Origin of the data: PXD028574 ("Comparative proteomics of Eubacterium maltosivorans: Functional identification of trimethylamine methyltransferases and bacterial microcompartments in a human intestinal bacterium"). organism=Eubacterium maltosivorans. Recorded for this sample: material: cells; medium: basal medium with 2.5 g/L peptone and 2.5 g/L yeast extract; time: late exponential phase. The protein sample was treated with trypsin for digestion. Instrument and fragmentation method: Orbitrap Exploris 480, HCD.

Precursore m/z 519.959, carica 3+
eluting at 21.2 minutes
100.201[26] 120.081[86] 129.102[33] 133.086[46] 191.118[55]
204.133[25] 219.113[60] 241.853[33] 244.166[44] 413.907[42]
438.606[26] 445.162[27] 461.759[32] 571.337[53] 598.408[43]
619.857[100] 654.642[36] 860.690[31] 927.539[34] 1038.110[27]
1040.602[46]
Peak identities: 598.408 is y5, 927.539 is y8, 1040.602 is y9, 571.337 is y10^2, 619.857 is y11^2, 219.113 is b2, 191.118 is a2, 120.081 is imm. F
Candidate sequences:
- AFTPTIEEAPVKVR (prob. 90%)
Modified residues: none; Calculated monoisotopic mass: 1556.8562 Da; Bond coverage: 6 of 13; Protein: TIGR03960 family B12-binding radical SAM protein (CPZ25_003240, A0A4P9C6Z8)